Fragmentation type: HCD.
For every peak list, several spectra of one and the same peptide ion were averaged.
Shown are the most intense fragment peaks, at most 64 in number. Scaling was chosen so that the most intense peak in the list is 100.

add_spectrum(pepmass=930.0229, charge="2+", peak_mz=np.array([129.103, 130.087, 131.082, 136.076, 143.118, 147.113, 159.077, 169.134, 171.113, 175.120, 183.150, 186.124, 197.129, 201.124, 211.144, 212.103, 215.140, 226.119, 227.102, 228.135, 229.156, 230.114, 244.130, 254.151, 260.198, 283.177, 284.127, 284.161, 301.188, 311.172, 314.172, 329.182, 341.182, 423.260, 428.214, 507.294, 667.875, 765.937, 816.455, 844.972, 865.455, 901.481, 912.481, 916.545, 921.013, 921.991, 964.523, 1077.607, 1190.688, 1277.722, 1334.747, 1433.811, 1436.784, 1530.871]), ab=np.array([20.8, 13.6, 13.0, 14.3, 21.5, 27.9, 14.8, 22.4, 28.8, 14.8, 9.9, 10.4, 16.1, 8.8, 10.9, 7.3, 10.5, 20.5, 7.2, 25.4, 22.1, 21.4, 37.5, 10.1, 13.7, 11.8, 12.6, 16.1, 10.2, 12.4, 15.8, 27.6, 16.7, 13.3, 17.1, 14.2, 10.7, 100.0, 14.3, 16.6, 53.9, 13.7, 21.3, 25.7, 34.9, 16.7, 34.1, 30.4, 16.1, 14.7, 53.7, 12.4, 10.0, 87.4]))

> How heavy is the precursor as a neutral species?
By the relation M = (m/z − 1.00728) × 2, M is 1858.031 Da.

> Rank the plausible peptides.
GLGTPVGSLLVGNRDYIK - high, 99%

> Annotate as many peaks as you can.
y1-H2O (129.103); y1-NH3 (130.087); int GT-CO (131.082); imm. Y (136.076); a2 (143.118); y1 (147.113); int GT (159.077); int PV-CO (169.134); b2 (171.113); int PV (197.129); int SL (201.124); int VGS-H2O (226.119); b3 (228.135); int VGS (244.130); int PVG (254.151); y2 (260.198); a4 (301.188); b4-H2O (311.172); b4 (329.182); int PVGS (341.182); y3 (423.260); b6-H2O (507.294); y12 2+ (667.875); y14 2+ (765.937); y15 2+ (816.455); y16 2+ (844.972); y7 (865.455); p-H2O 2+ (921.013); y8 (964.523); y9 (1077.607); y10 (1190.688); y11 (1277.722); y12 (1334.747); y13 (1433.811); b15 (1436.784); y14 (1530.871)

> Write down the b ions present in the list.
b2, b3, b4 and b15.

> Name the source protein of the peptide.
Low specificity L-threonine aldolase (ltaE, P75823), residues 198 to 215.